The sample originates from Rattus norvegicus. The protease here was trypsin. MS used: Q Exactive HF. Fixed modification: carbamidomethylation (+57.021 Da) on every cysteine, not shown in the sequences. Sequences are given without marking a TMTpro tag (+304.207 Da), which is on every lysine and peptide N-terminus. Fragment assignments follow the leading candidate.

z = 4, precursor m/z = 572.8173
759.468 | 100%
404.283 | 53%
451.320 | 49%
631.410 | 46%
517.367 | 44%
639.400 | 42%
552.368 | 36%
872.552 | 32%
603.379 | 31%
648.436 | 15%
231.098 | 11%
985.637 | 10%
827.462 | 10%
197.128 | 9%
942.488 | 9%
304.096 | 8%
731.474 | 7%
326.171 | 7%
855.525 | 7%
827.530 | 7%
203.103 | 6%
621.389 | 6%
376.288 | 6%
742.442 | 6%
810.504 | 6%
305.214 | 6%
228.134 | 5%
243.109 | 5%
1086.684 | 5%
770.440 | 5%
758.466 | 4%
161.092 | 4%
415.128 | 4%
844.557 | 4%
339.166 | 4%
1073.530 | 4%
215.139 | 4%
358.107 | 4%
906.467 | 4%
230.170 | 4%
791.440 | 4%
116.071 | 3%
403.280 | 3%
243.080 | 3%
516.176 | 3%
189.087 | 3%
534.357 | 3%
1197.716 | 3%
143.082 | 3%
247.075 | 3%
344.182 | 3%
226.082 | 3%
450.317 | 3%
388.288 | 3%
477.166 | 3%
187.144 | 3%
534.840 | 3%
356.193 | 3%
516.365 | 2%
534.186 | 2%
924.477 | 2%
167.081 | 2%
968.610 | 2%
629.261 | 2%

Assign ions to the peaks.
451.320 [y1 +K] | 552.368 [y2 +T] | 639.400 [y3 +S] | 770.440 [y4 +M] | 827.462 [y5 +G] | 942.488 [y6 +D] | 1073.530 [y7 +M] | 404.283 [b1 +V] | 517.367 [b2 +I] | 631.410 [b3 +N] | 759.468 [b4 +Q] | 872.552 [b5 +I] | 985.637 [b6 +L] | 1086.684 [b7 +T] | 534.357 [y2-H2O] | 621.389 [y3-H2O] | 924.477 [y6-H2O] | 742.442 [b4-NH3] | 855.525 [b5-NH3] | 968.610 [b6-NH3] | 1197.716 [b8-H2O] | 376.288 [a1] | 731.474 [a4] | 844.557 [a5] | 161.092 [internal ST-CO] | 187.144 [internal LT-CO] | 189.087 [internal ST] | 197.128 [internal LT-H2O] | 203.103 [internal TE-CO] | 215.139 [internal LT] | 228.134 [internal IN] | 231.098 [internal TE] | 243.109 [internal NQ] | 247.075 [internal MD] | 304.096 [internal MDG] | 326.171 [internal LTE-H2O] | 344.182 [internal LTE] | 356.193 [internal INQ] | 477.166 [internal TEMD] | 305.214 [cleaved tag]

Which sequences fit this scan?
#1 VINQILTEMDGMSTK | firm, 99%